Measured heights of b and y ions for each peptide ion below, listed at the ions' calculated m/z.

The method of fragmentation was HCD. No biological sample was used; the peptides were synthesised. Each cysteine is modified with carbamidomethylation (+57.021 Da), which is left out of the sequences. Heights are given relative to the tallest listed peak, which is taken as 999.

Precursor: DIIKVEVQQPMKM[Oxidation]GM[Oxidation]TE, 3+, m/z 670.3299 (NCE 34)
'148.0604': 999 [y1], '229.1183': 855 [b2], '249.1081': 520 [y2], '342.2024': 236 [b3],
'349.7078': 30 [b6^2], '399.2420': 42 [b7^2], '463.2713': 66 [b8^2], '470.2973': 143 [b4],
'478.6979': 293 [y8^2], '527.3006': 41 [b9^2], '569.3657': 413 [b5], '600.2004': 44 [y5],
'698.4083': 523 [b6], '728.2953': 84 [y6], '797.4767': 368 [b7], '807.4231': 91 [b14^2],
'859.3358': 53 [y7], '925.5353': 172 [b8], '956.3886': 497 [y8], '1053.5939': 84 [b9]

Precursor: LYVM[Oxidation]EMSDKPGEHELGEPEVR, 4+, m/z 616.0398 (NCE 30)
'175.1190': 148 [y1], '250.6450': 48 [y4^2], '274.1874': 345 [y2], '277.1547': 457 [b2],
'376.2231': 41 [b3], '403.2299': 42 [y3], '500.2827': 367 [y4], '531.2619': 50 [y14^3],
'533.2698': 84 [y9^2], '597.7911': 73 [y10^2], '603.9527': 57 [y16^3], '629.3253': 71 [y5],
'652.3011': 161 [b5], '674.8282': 304 [y12^2], '686.3468': 440 [y6], '695.9787': 602 [y18^3],
'729.0015': 999 [y19^3], '729.9906': 223 [b19^3], '738.8757': 201 [y13^2], '783.3560': 410 [y20^3],
'796.3892': 119 [y14^2], '799.4308': 337 [y7], '839.9052': 272 [y15^2], '905.4254': 150 [y16^2],
'928.4734': 147 [y8], '969.9467': 162 [y17^2], '1043.4645': 137 [y18^2]

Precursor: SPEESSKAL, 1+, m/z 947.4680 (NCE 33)
'185.0921': 360 [b2], '314.1347': 592 [b3], '331.2340': 518 [y3], '418.2660': 418 [y4],
'443.1772': 943 [b4], '505.2980': 280 [y5], '530.2093': 638 [b5], '634.3406': 321 [y6],
'745.3363': 857 [b7], '816.3734': 999 [b8], '860.4360': 246 [y8]

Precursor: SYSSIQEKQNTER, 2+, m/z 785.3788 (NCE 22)
'175.1190': 367 [y1], '251.1026': 75 [b2], '405.2092': 90 [y3], '516.7571': 125 [y8^2],
'519.2521': 234 [y4], '538.2507': 100 [b5], '573.2991': 280 [y9^2], '616.8151': 370 [y10^2],
'647.3107': 597 [y5], '660.3311': 999 [y11^2], '775.4057': 569 [y6], '795.3519': 369 [b7],
'904.4483': 435 [y7], '923.4469': 122 [b8], '1032.5068': 837 [y8], '1395.6387': 115 [b12]

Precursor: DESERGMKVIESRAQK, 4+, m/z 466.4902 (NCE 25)
'147.1128': 81 [y1], '245.0768': 191 [b2], '295.1745': 552 [y5^2], '416.2361': 54 [y11^3],
'416.2378': 54 [y7^2], '454.5504': 20 [b12^3], '465.7720': 332 [y8^2], '468.2698': 207 [y12^3],
'511.2840': 52 [y13^3], '516.7426': 21 [b9^2], '529.8195': 51 [y9^2], '540.2946': 999 [y14^3],
'572.9493': 175 [b15^3], '573.2846': 140 [b10^2], '583.3088': 61 [y15^3], '595.3397': 62 [y10^2],
'637.8059': 173 [b11^2], '718.3842': 70 [y6], '805.3145': 53 [b7]

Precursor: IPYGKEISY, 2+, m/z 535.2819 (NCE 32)
'182.0812': 340 [y1], '211.1441': 101 [b2], '269.1132': 264 [y2], '344.6869': 37 [b6^2],
'374.2074': 149 [b3], '444.7449': 17 [b8^2], '478.7398': 999 [y8^2], '559.3239': 28 [b5],
'639.3348': 44 [y5], '688.3665': 275 [b6], '696.3563': 409 [y6], '801.4505': 38 [b7],
'859.4196': 519 [y7], '888.4825': 30 [b8], '956.4724': 257 [y8]

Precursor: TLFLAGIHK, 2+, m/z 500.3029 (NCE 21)
'147.1128': 64 [y1], '215.1390': 752 [b2], '284.1717': 62 [y2], '319.7029': 3 [y6^2],
'362.2074': 242 [b3], '393.2371': 558 [y7^2], '397.2558': 11 [y3], '427.2502': 2 [b8^2],
'449.7791': 95 [y8^2], '454.2773': 156 [y4], '475.2915': 59 [b4], '525.3143': 300 [y5],
'546.3286': 35 [b5], '603.3501': 11 [b6], '638.3984': 311 [y6], '716.4341': 11 [b7],
'785.4669': 999 [y7], '853.4930': 48 [b8], '898.5509': 8 [y8]

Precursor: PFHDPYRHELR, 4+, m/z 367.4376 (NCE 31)
'175.1190': 137 [y1], '191.5973': 112 [b3^2], '249.1108': 125 [b4^2], '277.6559': 34 [y4^2],
'288.2030': 259 [y2], '324.1788': 326 [y7^3], '355.7065': 104 [y5^2], '382.1874': 135 [b3],
'408.2074': 325 [y9^3], '417.2456': 76 [y3], '437.2381': 367 [y6^2], '457.2302': 76 [y10^3],
'485.7645': 999 [y7^2], '497.2143': 75 [b4], '543.2780': 169 [y8^2], '554.3045': 91 [y4],
'611.8074': 56 [y9^2]